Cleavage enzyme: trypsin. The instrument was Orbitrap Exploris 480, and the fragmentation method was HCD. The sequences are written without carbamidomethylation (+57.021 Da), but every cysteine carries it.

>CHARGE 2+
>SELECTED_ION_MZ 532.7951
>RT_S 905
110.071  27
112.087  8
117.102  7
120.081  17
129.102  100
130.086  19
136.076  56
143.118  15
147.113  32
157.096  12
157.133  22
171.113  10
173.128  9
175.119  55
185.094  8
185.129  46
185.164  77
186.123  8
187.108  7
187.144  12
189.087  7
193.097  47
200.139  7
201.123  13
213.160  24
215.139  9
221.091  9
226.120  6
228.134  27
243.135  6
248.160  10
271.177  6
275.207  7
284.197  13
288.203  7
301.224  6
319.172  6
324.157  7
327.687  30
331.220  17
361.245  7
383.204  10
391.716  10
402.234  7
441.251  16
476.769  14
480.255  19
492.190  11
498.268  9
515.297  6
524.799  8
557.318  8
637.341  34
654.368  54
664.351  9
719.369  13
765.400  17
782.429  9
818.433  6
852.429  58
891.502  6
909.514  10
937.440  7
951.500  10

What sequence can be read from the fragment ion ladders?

Precursor m/z 532.7951, charge 2+, neutral mass 1063.576 Da.

y series read C-terminus first; origin at water plus a proton (19.018):
y1 147.113: +128.095 = K
y2 248.160: +101.047 = T
y3 361.245: +113.085 = L/I
y(n) 664.351: +303.106 = an unresolved gap
y(n) 765.400: +101.049 = T
y(n) 852.429: +87.029 = S
y(n) 951.500: +99.071 = V
From the last y ion up to MH+: 113.08 = L/I

Reading, N- to C-terminus: LVST{303.106}LTK (unresolved stretches are given as masses). L = Leu or Ile.

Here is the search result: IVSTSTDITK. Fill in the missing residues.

Gap 303.106 -> STD (303.107)
Peptide mass: 1063.576 Da (calculated).

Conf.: almost certain
Matched peaks:
y1: 147.113
y2: 248.160
y3: 361.245
y6: 664.351
y7: 765.400
y7++: 383.204
y8: 852.429
y9: 951.500
b2: 213.160
y1-H2O: 129.102
y1-NH3: 130.086
a2: 185.164